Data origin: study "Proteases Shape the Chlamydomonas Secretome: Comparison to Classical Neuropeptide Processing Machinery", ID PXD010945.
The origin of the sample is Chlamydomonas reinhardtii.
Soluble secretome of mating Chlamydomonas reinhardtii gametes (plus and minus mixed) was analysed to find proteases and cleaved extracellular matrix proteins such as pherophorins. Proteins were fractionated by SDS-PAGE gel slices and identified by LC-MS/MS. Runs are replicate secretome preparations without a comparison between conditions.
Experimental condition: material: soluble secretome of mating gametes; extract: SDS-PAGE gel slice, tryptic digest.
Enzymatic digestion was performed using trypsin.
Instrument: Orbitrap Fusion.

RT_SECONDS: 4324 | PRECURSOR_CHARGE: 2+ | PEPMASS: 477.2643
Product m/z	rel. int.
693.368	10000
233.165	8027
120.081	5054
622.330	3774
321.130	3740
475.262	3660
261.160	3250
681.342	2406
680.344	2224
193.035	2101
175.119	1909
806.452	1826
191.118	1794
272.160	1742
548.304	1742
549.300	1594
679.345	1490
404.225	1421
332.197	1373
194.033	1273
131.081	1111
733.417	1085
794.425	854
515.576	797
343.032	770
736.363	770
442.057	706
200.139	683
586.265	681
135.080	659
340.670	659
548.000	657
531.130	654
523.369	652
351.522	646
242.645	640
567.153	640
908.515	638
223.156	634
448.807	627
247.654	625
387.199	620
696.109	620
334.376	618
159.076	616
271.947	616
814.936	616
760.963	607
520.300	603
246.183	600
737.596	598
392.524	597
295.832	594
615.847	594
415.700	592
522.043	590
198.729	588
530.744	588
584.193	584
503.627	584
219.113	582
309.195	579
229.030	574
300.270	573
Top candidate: FLAFAGTAR
Match confidence: almost certain
Modifications: none; Mass error: +1.0 ppm; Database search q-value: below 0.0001; Protein match: Ubiquitin fusion degradation protein (CHLRE_14g613350v5, A0A2K3CXE6); Protein positions: 230-238; Species: Chlamydomonas reinhardtii
Marked peaks: F immonium 120.08, int(GT-CO) 131.08, int(GT) 159.08, y1 175.12, int(AF-CO) 191.12, int(AF) 219.11, a2 233.17, b2 261.16, b3 332.20, y4-NH3 387.20, y4 404.23, y5 475.26, y6 622.33, y7 693.37, y8 806.45